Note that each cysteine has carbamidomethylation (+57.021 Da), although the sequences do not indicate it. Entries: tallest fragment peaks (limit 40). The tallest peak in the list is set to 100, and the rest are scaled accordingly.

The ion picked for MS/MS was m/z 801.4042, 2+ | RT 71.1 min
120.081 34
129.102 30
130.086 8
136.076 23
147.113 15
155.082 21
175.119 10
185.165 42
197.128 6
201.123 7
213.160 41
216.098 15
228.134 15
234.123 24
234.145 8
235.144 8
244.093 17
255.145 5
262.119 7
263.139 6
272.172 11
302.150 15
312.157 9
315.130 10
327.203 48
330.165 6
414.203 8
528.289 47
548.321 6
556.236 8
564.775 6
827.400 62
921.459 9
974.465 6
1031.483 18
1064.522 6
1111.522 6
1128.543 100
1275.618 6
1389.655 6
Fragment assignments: 175.119 [y1]; 272.172 [y2]; 528.289 [y4]; 827.400 [y7]; 414.203 [y7++]; 974.465 [y8]; 1031.483 [y9]; 1128.543 [y10]; 564.775 [y10++]; 1275.618 [y11]; 1389.655 [y12]; 213.160 [b2]; 327.203 [b3]; 255.145 [y2-NH3]; 1111.522 [y10-NH3]; 185.165 [a2]; 155.082 [int(PG)]; 216.098 [int(DQ-CO)]; 228.134 [int(IN)]; 234.123 [int(NF-CO)]; 244.093 [int(DQ)]; 262.119 [int(NF)]; 302.150 [int(FPG)]; 556.236 [int(PSDQQ)]; 120.081 [immonium F]
Best hit: VINFPGFPSDQQPR
Confidence: confident, 99%
Mods: none
Mass error: -3.7 ppm
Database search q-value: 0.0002
Species: Treponema denticola
Stretches of unproven order: V1-I2, P8-D10

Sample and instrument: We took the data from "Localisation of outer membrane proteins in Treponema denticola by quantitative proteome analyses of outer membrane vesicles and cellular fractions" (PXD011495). The sample under study is from Treponema denticola ATCC 35405. Sample details: strain: ATCC 35405. Peptides were produced with trypsin as the protease. Data were collected on Q Exactive.